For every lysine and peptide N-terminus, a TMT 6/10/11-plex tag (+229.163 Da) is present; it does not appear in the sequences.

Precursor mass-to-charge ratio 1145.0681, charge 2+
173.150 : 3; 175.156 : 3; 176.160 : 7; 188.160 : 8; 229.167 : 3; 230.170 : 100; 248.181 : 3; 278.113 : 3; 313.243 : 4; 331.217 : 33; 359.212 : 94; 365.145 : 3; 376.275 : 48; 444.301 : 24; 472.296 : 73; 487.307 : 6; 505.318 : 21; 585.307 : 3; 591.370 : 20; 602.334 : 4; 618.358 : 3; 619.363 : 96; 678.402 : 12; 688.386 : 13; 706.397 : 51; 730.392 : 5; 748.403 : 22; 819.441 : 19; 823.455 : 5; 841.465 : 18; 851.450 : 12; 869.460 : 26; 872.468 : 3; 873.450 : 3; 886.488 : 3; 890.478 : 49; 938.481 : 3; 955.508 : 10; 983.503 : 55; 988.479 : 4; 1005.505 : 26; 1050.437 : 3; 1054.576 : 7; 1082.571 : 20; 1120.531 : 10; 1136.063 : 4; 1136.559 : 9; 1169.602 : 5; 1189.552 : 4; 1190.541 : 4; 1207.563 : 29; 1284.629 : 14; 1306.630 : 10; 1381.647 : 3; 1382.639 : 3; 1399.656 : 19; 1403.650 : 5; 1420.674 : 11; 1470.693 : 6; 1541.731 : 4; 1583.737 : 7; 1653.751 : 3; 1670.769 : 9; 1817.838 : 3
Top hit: ELFSYNVSDDAAENEK - very high
Elemental formula: C94[13C]8H155N21[15N]2O36
Calculated mass: 2288.1214 Da
Precursor mass error: +0.1 ppm
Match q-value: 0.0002
Organism: Drosophila melanogaster
Measured neutral mass: 2288.122 Da
Residues whose order the peaks leave open: none
Assignments:
173.150 : 3 = none; 175.156 : 3 = none; 176.160 : 7 = none; 188.160 : 8 = none; 229.167 : 3 = none; 230.170 : 100 = tag ion; 248.181 : 3 = none; 278.113 : 3 = internal YN; 313.243 : 4 = none; 331.217 : 33 = a1; 359.212 : 94 = b1; 365.145 : 3 = internal SYN; 376.275 : 48 = y1; 444.301 : 24 = a2; 472.296 : 73 = b2; 487.307 : 6 = y2-H2O; 505.318 : 21 = y2; 585.307 : 3 = none; 591.370 : 20 = a3; 602.334 : 4 = y3-NH3; 618.358 : 3 = none; 619.363 : 96 = b3; 678.402 : 12 = a4; 688.386 : 13 = b4-H2O; 706.397 : 51 = b4; 730.392 : 5 = y4-H2O; 748.403 : 22 = y4; 819.441 : 19 = y5; 823.455 : 5 = none; 841.465 : 18 = a5; 851.450 : 12 = b5-H2O; 869.460 : 26 = b5; 872.468 : 3 = y6-H2O; 873.450 : 3 = y6-NH3; 886.488 : 3 = none; 890.478 : 49 = y6; 938.481 : 3 = none; 955.508 : 10 = a6; 983.503 : 55 = b6; 988.479 : 4 = y7-NH3; 1005.505 : 26 = y7; 1050.437 : 3 = none; 1054.576 : 7 = a7; 1082.571 : 20 = b7; 1120.531 : 10 = y8; 1136.063 : 4 = p-H2O^2+; 1136.559 : 9 = p-NH3^2+; 1169.602 : 5 = b8; 1189.552 : 4 = y9-H2O; 1190.541 : 4 = y9-NH3; 1207.563 : 29 = y9; 1284.629 : 14 = b9; 1306.630 : 10 = y10; 1381.647 : 3 = b10-H2O; 1382.639 : 3 = b10-NH3; 1399.656 : 19 = b10; 1403.650 : 5 = y11-NH3; 1420.674 : 11 = y11; 1470.693 : 6 = b11; 1541.731 : 4 = b12; 1583.737 : 7 = y12; 1653.751 : 3 = b13-NH3; 1670.769 : 9 = b13; 1817.838 : 3 = y14

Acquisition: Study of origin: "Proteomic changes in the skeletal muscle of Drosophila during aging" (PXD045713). The sample was obtained from Drosophila melanogaster. The study asks how the skeletal muscle proteome of Drosophila changes with age, as part of work on the ubiquitin-conjugating enzyme UBE2D/eff in proteostasis. Thoraces from young (1-week) and old (8-week) male w1118 flies (5 biological replicates each) were TMT-labelled, pooled and fractionated, so every run holds all samples. Experimental condition: run type: fraction series; strain: w1118; material: thorax (skeletal muscle), male; mixed conditions: age 1 week and 8 weeks; fraction: 12. The proteins had been digested by trypsin. Instrument: Orbitrap Fusion, HCD.